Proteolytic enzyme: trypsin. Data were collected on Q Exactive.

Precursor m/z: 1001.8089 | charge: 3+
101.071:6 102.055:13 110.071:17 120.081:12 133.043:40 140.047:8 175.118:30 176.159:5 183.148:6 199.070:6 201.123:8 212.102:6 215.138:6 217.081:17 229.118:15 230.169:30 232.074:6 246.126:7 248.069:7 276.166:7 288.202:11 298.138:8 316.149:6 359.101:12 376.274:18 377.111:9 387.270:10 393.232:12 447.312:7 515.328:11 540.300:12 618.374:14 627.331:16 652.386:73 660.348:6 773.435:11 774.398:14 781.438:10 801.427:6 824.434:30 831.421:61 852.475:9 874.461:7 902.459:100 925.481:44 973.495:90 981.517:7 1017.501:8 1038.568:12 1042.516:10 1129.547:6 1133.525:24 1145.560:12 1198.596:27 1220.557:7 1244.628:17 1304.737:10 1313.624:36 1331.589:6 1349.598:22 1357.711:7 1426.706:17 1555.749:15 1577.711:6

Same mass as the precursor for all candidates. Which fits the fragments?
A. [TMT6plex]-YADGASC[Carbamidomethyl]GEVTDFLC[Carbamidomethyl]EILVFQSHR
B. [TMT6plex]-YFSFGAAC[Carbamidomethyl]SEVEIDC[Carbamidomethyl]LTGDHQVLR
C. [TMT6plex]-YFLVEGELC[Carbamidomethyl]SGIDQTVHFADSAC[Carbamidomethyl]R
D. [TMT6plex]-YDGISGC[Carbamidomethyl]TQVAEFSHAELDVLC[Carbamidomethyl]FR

The answer is B. Count the b and y ions that match: 2 for A, 23 for B, 4 for C and 2 for D.

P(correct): 99%
Labelled peaks: 101.071 [Imm-Q], 102.055 [Imm-E], 110.071 [Imm-H], 120.081 [Imm-F], 133.043 [Imm-C(cam)], 175.118 [y1], 199.070 [int. SE-H2O], 201.123 [int. EV-CO], 215.138 [int. LT], 217.081 [int. SE], 229.118 [int. EV], 230.169 [tag ion], 232.074 [int. AC[Carbamidomethyl]], 248.069 [int. C[Carbamidomethyl]S], 288.202 [y2], 298.138 [int. SEV-H2O], 316.149 [int. SEV], 359.101 [int. C[Carbamidomethyl]SE-H2O], 377.111 [int. C[Carbamidomethyl]SE], 387.270 [y3], 393.232 [b1], 515.328 [y4], 540.300 [b2], 627.331 [b3], 652.386 [y5], 774.398 [b4], 824.434 [y7], 831.421 [b5], 874.461 [a6], 902.459 [b6], 925.481 [y8], 973.495 [b7], 1038.568 [y9], 1133.525 [b8], 1198.596 [y10], 1220.557 [b9], 1313.624 [y11], 1331.589 [b10-H2O], 1349.598 [b10], 1426.706 [y12], 1555.749 [y13], 1577.711 [b12]